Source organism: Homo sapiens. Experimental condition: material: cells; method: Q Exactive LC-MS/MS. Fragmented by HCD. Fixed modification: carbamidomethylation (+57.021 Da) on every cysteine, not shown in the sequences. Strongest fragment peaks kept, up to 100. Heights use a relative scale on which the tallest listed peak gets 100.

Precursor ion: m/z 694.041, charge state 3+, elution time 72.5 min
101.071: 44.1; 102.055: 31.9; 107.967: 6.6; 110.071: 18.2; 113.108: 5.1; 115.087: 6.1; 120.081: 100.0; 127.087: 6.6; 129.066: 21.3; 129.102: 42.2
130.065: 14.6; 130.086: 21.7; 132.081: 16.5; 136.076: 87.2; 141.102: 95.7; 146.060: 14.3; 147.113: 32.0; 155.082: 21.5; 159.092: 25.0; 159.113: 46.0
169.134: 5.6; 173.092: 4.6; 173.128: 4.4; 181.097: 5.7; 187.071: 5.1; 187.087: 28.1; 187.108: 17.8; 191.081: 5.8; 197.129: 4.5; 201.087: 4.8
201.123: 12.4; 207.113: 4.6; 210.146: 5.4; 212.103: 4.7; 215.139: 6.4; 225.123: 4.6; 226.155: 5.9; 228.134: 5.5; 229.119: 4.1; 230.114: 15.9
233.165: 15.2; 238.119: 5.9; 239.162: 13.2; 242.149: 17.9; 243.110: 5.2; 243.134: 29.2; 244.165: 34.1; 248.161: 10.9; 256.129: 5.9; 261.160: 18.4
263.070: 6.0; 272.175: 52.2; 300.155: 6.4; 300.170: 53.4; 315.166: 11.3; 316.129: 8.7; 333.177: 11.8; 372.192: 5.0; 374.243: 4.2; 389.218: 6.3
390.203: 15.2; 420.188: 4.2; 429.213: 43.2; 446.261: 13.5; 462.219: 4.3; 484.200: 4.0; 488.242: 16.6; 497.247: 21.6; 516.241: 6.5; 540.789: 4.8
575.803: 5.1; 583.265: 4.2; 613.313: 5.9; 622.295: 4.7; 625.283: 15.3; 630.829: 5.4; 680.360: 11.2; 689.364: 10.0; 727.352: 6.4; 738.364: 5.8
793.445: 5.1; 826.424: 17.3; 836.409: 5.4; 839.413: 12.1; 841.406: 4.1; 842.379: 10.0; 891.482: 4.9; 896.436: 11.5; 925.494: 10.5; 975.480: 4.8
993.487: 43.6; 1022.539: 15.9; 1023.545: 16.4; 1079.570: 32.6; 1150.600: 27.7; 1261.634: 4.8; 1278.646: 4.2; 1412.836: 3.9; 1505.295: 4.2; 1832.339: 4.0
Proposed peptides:
1. LWELFLQAGPVVNTHMPK | 99%
PTMs: none
Calculated mass: 2079.0976 Da
Share of listed intensity explained: 45%
Bonds covered: 13 of 17
Protein match: Splicing factor 3B subunit 4 (SF3B4, Q15427)
Location: 29-46
Taxon: Homo sapiens
Ion assignments:
m/z 120.08: imm F
m/z 300.17: b2
m/z 272.18: a2
m/z 101.07: imm Q
m/z 429.21: b3
m/z 129.10: y1-H2O
m/z 244.17: y2
m/z 1079.57: y10
m/z 147.11: y1
m/z 102.06: imm E
m/z 1150.60: y11
m/z 159.09: imm W
m/z 130.09: y1-NH3
m/z 110.07: imm H
m/z 826.42: y7
m/z 1023.55: y9 isotope
m/z 1022.54: y9
m/z 390.20: internal-ELF
m/z 315.17: internal-VNT
m/z 925.49: y8
m/z 689.36: b5
m/z 727.35: y6
m/z 389.22: internal-FLQ
m/z 226.16: y2-H2O
m/z 613.31: y5
m/z 630.83: y12-H2O^2+
m/z 575.80: y11^2+
m/z 372.19: internal-ELF-H2O
m/z 1261.63: y12-NH3
m/z 374.24: internal-LFL
m/z 1278.65: y12
m/z 484.20: internal-NTHM